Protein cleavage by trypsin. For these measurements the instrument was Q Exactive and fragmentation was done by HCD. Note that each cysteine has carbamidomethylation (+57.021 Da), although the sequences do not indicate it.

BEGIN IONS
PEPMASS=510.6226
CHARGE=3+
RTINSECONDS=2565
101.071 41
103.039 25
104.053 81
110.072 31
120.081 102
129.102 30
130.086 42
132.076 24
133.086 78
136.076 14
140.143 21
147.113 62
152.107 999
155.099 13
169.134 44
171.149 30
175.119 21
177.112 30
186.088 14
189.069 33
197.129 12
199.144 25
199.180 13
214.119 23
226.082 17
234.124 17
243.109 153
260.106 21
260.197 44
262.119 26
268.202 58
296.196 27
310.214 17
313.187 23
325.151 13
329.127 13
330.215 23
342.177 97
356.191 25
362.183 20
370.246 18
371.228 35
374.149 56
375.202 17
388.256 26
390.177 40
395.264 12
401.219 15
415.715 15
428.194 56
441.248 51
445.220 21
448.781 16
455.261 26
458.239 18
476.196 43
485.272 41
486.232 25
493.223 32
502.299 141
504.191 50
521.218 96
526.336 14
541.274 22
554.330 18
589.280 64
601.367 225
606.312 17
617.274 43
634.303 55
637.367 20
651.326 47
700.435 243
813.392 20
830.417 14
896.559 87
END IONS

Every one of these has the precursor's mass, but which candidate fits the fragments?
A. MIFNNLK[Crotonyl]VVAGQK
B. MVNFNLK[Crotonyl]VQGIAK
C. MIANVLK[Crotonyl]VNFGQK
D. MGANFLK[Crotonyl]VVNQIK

(D)
b and y ions matched: 3 for A, 3 for B, 1 for C and 15 for D.

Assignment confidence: high, 99%
Fragment assignments:
147.113: y1+ +K
260.197: y2+ +I
388.256: y3+ +Q
502.299: y4+ +N
601.367: y5+ +V
700.435: y6+ +V
896.559: y7+ +K[Crotonyl]
448.781: y7++
189.069: b2+ +MG
260.106: b3+ +A
374.149: b4+ +N
521.218: b5+ +F
634.303: b6+ +L
830.417: b7+ +K[Crotonyl]
415.715: b7++
129.102: y1-H2O+
130.086: y1-NH3+
370.246: y3-H2O+
371.228: y3-NH3+
485.272: y4-NH3+
504.191: b5-NH3+
617.274: b6-NH3+
813.392: b7-NH3+
493.223: a5+
606.312: a6+
243.109: int. GAN
313.187: int. VVN
342.177: int. VNQ
356.191: int. NQI
375.202: int. NFL
390.177: int. GANF
395.264: int. K[Crotonyl]VV
441.248: int. VVNQ
455.261: int. VNQI
101.071: Q immonium
104.053: M immonium
120.081: F immonium